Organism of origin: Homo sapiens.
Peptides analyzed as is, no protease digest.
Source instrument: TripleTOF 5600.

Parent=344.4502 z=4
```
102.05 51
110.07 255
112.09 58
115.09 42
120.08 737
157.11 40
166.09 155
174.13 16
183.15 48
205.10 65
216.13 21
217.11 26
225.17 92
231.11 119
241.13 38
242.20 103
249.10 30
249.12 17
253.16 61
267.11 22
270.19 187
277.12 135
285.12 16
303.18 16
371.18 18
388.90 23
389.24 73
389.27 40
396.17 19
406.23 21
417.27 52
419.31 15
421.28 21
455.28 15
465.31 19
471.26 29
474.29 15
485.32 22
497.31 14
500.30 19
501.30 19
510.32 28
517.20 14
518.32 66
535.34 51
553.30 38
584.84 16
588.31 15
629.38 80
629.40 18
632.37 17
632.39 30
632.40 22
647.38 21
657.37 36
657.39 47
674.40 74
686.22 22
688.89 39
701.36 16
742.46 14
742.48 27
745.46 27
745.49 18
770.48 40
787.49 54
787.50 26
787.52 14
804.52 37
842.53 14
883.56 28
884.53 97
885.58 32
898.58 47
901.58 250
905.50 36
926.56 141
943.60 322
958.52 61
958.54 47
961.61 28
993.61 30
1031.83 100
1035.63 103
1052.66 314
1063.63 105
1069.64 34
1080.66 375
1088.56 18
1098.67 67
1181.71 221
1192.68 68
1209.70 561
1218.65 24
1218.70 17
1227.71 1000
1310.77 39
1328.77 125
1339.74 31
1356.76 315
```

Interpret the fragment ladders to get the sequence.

Neutral precursor mass: 1373.772 Da, from m/z 344.4502 at charge 4+.

b series, N-terminal residue first, counted from a proton (1.007):
b2 270.19: +269.18 = perhaps L/I + R (order unknown)
b3 417.27: +147.08 = F
b4 518.32: +101.05 = T
b5 674.40: +156.08 = R
b6 787.50: +113.10 = L/I
b7 943.60: +156.10 = R
b8 1080.66: +137.06 = H
b9 1209.70: +129.04 = E
(MH+ - H2O) less the final b ion: 147.07 = F

From these steps alone: (269.18 Da)FTRLRHEF. Leu and Ile weigh the same, so both are written L.

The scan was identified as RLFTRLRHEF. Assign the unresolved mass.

The gap of 269.18 is RL, calculated 269.185.
Whole peptide: calculated 1373.768 Da, measured 1373.772.

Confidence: firm
Labelled peaks: {"y(1)": 166.09, "y(4)": 588.31, "y(5)": 701.36, "y(7)": 958.52, "y(8) 2+": 553.30, "y(9)": 1218.65, "b(2)": 270.19, "b(3)": 417.27, "b(4)": 518.32, "b(5)": 674.40, "b(6)": 787.50, "b(7)": 943.60, "b(8)": 1080.66, "b(9)": 1209.70, "y(2)-H2O": 277.12, "y(7)-NH3 2+": 471.26, "y(8)-NH3": 1088.56, "b(2)-NH3": 253.16, "b(4)-H2O": 500.30, "b(4)-NH3": 501.30, "b(5)-NH3": 657.39, "b(6)-NH3": 770.48, "b(7)-NH3": 926.56, "b(8)-NH3": 1063.63, "b(9)-NH3": 1192.68, "a(2)": 242.20, "a(3)": 389.27, "a(8)": 1052.66, "a(9)": 1181.71, "internal FT-H2O": 231.11, "internal HE-H2O": 249.10, "internal FT": 249.12, "internal HE": 267.11, "imm(H)": 110.07, "imm(R-NH3)": 112.09, "imm(F)": 120.08}